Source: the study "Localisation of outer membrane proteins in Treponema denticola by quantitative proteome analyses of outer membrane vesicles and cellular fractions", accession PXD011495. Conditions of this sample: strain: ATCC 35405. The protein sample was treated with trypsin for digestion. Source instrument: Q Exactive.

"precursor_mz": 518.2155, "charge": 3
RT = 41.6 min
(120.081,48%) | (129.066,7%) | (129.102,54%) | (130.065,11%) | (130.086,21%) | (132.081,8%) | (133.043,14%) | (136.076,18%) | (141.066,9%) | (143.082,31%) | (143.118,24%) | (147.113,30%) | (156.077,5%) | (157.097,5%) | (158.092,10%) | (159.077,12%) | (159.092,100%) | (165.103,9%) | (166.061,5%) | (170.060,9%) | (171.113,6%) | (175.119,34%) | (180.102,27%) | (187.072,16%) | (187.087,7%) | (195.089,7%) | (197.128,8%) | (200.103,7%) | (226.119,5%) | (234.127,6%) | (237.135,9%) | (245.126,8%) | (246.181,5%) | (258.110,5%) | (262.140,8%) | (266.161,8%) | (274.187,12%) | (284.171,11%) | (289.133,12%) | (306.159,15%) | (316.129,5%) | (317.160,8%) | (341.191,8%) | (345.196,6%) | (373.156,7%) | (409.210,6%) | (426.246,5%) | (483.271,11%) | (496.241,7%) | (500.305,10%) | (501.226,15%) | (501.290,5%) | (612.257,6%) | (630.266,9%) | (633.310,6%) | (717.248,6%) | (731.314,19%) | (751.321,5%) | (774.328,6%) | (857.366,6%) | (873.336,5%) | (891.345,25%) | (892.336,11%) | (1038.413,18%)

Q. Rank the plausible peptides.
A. AAGEWFC[Carbamidomethyl]TEC[Carbamidomethyl]GHK (high)

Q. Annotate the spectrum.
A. F immonium (120.081); int(AG) (129.066); y1-H2O (129.102); y1-NH3 (130.086); C(cam) immonium (133.043); b2 (143.082); y1 (147.113); int(GE-CO) (159.077); W immonium (159.092); int(GE) (187.072); int(GH) (195.089); b3 (200.103); int(AGE) (258.110); y2-H2O (266.161); y2 (284.171); int(EW) (316.129); y3 (341.191); y4 (501.226); y5-H2O (612.257); y5 (630.266); y6 (731.314); y7-H2O (873.336); y7 (891.345); y8 (1038.413)

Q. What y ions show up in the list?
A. y1, y2, y3, y4, y5, y6, y7 and y8.

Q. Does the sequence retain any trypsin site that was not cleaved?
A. Count: 0.

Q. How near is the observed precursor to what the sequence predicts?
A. Expected m/z 518.2151; deviation +0.8 ppm.

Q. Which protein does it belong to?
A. SPFH domain-containing protein (TDE_2485, Q73JS5), residues 354 to 366.